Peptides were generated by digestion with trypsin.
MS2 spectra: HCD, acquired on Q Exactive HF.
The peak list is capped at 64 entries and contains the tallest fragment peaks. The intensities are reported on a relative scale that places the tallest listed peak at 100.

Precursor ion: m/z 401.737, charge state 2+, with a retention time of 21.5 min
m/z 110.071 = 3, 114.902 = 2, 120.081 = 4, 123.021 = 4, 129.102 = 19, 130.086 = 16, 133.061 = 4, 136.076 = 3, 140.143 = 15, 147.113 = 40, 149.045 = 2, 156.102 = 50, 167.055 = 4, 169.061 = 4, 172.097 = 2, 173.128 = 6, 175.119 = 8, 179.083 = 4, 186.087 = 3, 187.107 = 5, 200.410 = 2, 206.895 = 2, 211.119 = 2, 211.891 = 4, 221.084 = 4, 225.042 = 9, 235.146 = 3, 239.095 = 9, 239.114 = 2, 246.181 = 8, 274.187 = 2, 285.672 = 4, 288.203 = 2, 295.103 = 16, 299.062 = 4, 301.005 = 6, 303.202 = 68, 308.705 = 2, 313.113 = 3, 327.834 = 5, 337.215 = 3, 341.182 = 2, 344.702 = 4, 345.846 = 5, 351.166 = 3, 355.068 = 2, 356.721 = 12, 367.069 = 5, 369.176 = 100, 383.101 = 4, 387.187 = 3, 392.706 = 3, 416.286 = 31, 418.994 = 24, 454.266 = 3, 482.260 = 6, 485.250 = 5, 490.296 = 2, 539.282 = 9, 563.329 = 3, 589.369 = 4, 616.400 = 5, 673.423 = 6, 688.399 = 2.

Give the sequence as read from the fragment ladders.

Converting the precursor at m/z 401.737 (2+) to neutral mass gives 801.459 Da.

y series from the C-terminal end, starting value H2O + H+ (19.018):
y1 147.113: +128.095 = K
y2 246.181: +99.068 = V
y3 303.202: +57.021 = G
y4 416.286: +113.084 = L/I
y? 616.400: +200.114 = maybe L/I + S, or T + V; order not shown
y? 673.423: +57.023 = G
From: last y ion; to: whole peptide (MH+); difference: 129.04 = E

These singly charged ions give only part of the sequence: EG(200.114 Da)LGVK. Read L as L or I.

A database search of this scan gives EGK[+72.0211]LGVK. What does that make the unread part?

Gap 200.114 -> K[+72.0211] (200.116)
Peptide mass: 801.460 Da (calculated).

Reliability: 90%
Matched peaks:
* 147.113 = y1
* 246.181 = y2
* 303.202 = y3
* 416.286 = y4
* 616.400 = y5
* 308.705 = y5^2
* 673.423 = y6
* 337.215 = y6^2
* 387.187 = b3
* 129.102 = y1-H2O
* 130.086 = y1-NH3
* 169.061 = b2-H2O
* 369.176 = b3-H2O
* 482.260 = b4-H2O
* 539.282 = b5-H2O